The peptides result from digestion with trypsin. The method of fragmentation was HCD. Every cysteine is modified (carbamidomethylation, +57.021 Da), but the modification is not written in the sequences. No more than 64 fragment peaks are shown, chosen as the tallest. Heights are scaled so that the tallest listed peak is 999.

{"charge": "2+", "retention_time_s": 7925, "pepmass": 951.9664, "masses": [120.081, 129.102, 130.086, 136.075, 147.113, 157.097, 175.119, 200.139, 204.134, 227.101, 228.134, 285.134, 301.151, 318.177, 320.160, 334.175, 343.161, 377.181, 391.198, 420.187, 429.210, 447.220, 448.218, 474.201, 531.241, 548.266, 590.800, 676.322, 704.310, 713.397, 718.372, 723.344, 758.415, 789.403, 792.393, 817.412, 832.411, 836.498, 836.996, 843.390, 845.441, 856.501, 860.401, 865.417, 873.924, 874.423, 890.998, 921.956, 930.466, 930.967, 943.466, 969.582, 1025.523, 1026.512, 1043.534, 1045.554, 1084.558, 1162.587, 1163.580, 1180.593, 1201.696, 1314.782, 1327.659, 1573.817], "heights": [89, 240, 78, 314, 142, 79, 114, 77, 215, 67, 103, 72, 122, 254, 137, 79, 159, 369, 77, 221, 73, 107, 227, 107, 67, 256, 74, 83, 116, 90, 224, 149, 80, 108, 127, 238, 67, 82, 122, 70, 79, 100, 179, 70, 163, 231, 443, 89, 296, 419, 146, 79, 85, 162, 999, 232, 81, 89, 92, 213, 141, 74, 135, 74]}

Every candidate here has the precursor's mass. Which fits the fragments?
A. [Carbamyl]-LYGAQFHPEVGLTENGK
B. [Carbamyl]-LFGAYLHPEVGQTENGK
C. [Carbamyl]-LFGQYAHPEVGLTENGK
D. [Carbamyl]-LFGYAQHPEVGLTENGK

A, which is [Carbamyl]-LYGAQFHPEVGLTENGK.

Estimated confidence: high, 99%
Explained peaks:
m/z 120.081: F immonium
m/z 129.102: a1
m/z 130.086: y1-NH3
m/z 136.075: Y immonium
m/z 147.113: y1
m/z 157.097: b1
m/z 204.134: y2
m/z 227.101: int PE
m/z 285.134: int FH
m/z 301.151: y3-NH3
m/z 318.177: y3
m/z 320.160: b2
m/z 377.181: b3
m/z 420.187: int YGAQ
m/z 429.210: y4-H2O
m/z 447.220: y4
m/z 448.218: b4
m/z 531.241: y5-NH3
m/z 548.266: y5
m/z 590.800: y11²⁺
m/z 718.372: y7
m/z 723.344: b6
m/z 792.393: y15²⁺
m/z 832.411: a7
m/z 860.401: b7
m/z 865.417: y16-NH3²⁺
m/z 873.924: y16²⁺
m/z 874.423: y16²⁺ M+1
m/z 1025.523: y10-H2O
m/z 1026.512: y10-NH3
m/z 1043.534: y10
m/z 1162.587: y11-H2O
m/z 1180.593: y11
m/z 1327.659: y12